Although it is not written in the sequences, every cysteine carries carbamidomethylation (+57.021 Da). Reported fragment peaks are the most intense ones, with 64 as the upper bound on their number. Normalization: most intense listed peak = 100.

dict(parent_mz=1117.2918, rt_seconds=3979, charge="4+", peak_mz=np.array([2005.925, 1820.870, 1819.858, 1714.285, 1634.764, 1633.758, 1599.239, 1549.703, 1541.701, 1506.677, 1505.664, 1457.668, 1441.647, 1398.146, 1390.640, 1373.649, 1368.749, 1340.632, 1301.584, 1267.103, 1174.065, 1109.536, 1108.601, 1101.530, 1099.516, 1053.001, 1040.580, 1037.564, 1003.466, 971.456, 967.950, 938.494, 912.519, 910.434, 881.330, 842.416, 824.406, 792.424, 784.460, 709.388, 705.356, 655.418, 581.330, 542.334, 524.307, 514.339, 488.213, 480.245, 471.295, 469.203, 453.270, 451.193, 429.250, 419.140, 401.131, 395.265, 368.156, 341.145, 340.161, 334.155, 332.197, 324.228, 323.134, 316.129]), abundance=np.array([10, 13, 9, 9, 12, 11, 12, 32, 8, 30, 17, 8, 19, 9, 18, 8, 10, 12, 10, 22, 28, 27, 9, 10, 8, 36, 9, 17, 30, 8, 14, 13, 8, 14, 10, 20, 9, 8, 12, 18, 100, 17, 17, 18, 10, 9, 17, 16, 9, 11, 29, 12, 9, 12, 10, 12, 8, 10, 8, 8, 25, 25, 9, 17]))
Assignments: 480.245 [y(4)] | 705.356 [y(6)] | 842.416 [y(7)] | 971.456 [y(8)] | 1099.516 [y(9)] | 1390.640 [y(11)] | 1505.664 [y(12)] | 1633.758 [y(13)] | 1819.858 [y(15)] | 910.434 [y(15)^2+] | 967.950 [y(16)^2+] | 2005.925 [y(17)] | 1003.466 [y(17)^2+] | 1053.001 [y(18)^2+] | 1109.536 [y(19)^2+] | 1174.065 [y(20)^2+] | 1267.103 [y(21)^2+] | 1340.632 [y(22)^2+] | 1398.146 [y(23)^2+] | 1549.703 [y(26)^2+] | 1599.239 [y(27)^2+] | 332.197 [b(3)] | 429.250 [b(4)] | 542.334 [b(5)] | 655.418 [b(6)] | 784.460 [b(7)] | 912.519 [b(8)] | 1040.580 [b(9)] | 1368.749 [b(12)] | 824.406 [y(7)-H2O] | 514.339 [a(5)] | 316.129 [int WE] | 324.228 [int PLL] | 334.155 [int FW] | 395.265 [int IAPL] | 419.140 [int SESD] | 453.270 [int PLLE] | 488.213 [int PQFD] | 581.330 [int PLLEQ] | 709.388 [int PLLEQQ] | 1506.677 [y(12) 13C] | 1634.764 [y(13) 13C] | 1820.870 [y(15) 13C]
Proposed peptide: FIAPLLEQQTQVSESDFWEIVADSVKDYQQEHPQFDAK
Confidence: 99%
Could also be: none
Modified residues: none
Error: -0.2 ppm
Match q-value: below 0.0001
Neutral mass: 4465.138 Da

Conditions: Organism: Aliivibrio salmonicida LFI1238. The sample: strain: LFI1238; medium: minimal medium with 1% beta-chitin as sole carbon source; time: mid-exponential phase. Digestion enzyme: trypsin. Spectra were recorded on Q Exactive using HCD fragmentation.